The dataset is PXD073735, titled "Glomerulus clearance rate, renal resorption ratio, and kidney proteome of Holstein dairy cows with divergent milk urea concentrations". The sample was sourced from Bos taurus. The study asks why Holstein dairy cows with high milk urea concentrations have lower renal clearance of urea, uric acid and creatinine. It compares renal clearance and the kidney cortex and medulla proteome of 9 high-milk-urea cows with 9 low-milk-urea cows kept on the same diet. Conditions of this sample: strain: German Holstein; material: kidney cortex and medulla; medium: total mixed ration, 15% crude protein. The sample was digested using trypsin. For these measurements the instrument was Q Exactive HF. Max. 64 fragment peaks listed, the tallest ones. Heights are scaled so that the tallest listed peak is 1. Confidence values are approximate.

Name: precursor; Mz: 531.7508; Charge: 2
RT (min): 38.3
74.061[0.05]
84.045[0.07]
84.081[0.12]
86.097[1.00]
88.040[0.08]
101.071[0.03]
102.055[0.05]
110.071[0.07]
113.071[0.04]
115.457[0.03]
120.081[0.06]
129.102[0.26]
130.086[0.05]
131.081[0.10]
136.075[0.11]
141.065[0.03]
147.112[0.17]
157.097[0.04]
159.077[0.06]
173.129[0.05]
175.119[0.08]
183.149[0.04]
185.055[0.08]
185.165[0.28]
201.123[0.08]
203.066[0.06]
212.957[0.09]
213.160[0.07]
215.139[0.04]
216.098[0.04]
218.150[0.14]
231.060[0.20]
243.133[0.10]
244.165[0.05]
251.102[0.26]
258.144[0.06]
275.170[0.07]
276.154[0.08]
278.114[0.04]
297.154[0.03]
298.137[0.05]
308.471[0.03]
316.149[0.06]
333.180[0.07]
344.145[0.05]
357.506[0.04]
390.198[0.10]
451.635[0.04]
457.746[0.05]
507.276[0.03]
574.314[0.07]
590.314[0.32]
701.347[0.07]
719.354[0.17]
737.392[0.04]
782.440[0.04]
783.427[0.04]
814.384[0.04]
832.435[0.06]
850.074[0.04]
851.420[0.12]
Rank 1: DDLEGSLDAK
Confidence in the match: high
Elemental formula: C43H71N11O20; Monoisotopic mass: 1061.4877 Da; Precursor mass error: -0.6 ppm; Cleavages seen: 6 of 9; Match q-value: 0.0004; Neutral mass: 1061.487 Da
Assigned peaks: 147.11 [y1 +K], 218.15 [y2 +A], 333.18 [y3 +D], 590.31 [y6 +GSL], 719.35 [y7 +E], 832.44 [y8 +L], 231.06 [b2 +DD], 344.15 [b3 +L], 129.10 [y1-H2O], 130.09 [y1-NH3], 201.12 [y2-NH3], 258.14 [y5-H2O++], 701.35 [y7-H2O], 88.04 [a1], 203.07 [a2], 316.15 [a3], 215.14 [internal LE-CO], 243.13 [internal LE], 84.05 [imm E-H2O], 84.08 [imm K-NH3], 86.10 [imm L/I], 102.06 [imm E]